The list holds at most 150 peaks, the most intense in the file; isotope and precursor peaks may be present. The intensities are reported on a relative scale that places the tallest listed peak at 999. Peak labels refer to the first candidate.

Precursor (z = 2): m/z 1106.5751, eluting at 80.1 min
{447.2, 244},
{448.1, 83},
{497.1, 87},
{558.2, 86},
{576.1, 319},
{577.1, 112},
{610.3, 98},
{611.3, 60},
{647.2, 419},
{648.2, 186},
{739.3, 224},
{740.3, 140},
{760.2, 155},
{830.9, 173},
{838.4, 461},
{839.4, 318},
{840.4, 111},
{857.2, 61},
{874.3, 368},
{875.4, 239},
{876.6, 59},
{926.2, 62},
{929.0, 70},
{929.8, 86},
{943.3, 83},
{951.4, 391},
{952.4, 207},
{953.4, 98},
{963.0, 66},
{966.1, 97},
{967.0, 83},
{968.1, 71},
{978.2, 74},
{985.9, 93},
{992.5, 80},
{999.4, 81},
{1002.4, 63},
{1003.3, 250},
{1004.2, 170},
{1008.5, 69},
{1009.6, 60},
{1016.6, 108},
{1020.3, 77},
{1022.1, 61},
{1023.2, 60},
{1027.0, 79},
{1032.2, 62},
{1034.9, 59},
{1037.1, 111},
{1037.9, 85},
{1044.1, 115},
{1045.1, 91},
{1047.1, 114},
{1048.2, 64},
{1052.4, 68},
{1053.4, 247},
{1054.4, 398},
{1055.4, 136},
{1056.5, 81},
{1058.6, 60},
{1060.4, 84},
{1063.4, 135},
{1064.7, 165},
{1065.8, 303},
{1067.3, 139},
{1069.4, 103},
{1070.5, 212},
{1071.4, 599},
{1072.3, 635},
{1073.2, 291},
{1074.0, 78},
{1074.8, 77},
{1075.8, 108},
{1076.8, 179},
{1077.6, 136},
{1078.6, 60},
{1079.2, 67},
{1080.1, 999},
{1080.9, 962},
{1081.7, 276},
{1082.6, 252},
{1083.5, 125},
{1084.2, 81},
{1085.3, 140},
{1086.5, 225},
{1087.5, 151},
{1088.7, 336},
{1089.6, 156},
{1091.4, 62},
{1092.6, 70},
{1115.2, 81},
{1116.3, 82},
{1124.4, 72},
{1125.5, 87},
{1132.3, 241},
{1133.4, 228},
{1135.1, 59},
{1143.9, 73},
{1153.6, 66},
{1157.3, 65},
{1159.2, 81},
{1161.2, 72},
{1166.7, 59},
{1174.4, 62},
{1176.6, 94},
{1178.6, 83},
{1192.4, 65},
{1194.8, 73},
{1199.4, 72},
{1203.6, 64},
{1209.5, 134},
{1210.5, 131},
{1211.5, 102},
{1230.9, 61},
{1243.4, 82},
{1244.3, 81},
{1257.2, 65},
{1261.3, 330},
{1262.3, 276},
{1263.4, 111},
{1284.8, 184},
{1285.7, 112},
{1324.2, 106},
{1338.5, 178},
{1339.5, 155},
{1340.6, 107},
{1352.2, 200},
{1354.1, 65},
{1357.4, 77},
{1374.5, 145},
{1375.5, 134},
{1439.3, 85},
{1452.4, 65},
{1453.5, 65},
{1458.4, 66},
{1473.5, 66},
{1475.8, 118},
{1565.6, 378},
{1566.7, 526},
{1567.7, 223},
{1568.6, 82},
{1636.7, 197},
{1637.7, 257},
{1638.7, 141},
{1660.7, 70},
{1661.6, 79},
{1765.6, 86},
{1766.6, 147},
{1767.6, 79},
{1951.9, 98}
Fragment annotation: [(447.2, "y(4)"), (576.1, "y(5)"), (647.2, "y(6)"), (760.2, "y(7)"), (874.3, "y(8)"), (1003.3, "y(9)"), (1132.3, "y(10)"), (1261.3, "y(11)"), (1374.5, "y(12)"), (1473.5, "y(13)"), (985.9, "y(18)++"), (497.1, "b(5)"), (610.3, "b(6)"), (739.3, "b(7)"), (838.4, "b(8)"), (951.4, "b(9)"), (1209.5, "b(11)"), (1338.5, "b(12)"), (1565.6, "b(14)"), (1636.7, "b(15)"), (857.2, "y(8)-NH3"), (1243.4, "y(11)-H2O"), (1357.4, "y(12)-NH3"), (1052.4, "a(10)"), (448.1, "y(4) iso1"), (577.1, "y(5) iso1"), (648.2, "y(6) iso1"), (740.3, "b(7) iso1"), (839.4, "b(8) iso1"), (875.4, "y(8) iso1"), (952.4, "b(9) iso1"), (1004.2, "y(9) iso1"), (1262.3, "y(11) iso1"), (1339.5, "b(12) iso1"), (1375.5, "y(12) iso1")]
Peptide candidates:
1. [Carbamidomethyl]-IAIAALEVLEEENLAENADK (0.75)
2. something unlisted (0.25)

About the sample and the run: Recorded for this sample: material: liver. Peptides were generated by digestion with trypsin. Fragmentation method: CID. The fragment scans are low resolution (about ±0.5 m/z).